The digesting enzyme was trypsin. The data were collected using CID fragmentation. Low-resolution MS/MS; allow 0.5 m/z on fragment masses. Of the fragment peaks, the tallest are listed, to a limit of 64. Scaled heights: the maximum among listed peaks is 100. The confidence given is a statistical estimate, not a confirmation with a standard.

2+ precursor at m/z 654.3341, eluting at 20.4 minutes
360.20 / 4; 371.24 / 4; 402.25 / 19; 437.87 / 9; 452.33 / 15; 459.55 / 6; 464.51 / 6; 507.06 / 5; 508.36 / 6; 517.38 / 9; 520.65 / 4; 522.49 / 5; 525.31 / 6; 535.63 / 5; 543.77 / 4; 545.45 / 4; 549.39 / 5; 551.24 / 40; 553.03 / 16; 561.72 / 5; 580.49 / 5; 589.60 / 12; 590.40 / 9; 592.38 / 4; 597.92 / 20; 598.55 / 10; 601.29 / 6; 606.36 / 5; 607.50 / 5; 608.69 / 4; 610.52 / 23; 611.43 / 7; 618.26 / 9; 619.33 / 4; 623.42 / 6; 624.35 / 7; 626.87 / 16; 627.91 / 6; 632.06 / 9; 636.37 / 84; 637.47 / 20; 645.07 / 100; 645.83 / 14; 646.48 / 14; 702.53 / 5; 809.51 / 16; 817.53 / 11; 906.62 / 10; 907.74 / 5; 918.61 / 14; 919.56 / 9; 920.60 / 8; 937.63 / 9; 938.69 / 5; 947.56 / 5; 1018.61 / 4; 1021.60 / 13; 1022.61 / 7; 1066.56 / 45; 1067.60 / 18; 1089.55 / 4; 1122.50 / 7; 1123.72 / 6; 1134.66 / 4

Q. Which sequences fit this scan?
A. IKEQYEDVQR
Confidence: 99%

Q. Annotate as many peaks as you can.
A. {"b3": 371.24, "y3": 402.25, "y4": 517.38, "y9++": 597.92, "prec-H2O++": 645.07, "y5": 646.48, "y6": 809.51, "b7": 906.62, "b7 13C": 907.74, "y7": 937.63, "y7 13C": 938.69, "y8": 1066.56, "y8 13C": 1067.60}

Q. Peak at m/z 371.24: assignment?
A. The peak at m/z 371.24 is b3: the first 3 residues (IKE), charge 1+.

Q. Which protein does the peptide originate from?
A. Regulatory protein YlbF (ylbF, O34412), residues 53 to 62.

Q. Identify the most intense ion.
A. The ion at m/z 645.07 is prec-H2O++, corresponding to the whole peptide after loss of water.

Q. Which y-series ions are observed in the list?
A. y3, y4, y5, y6, y7, y8 and y9.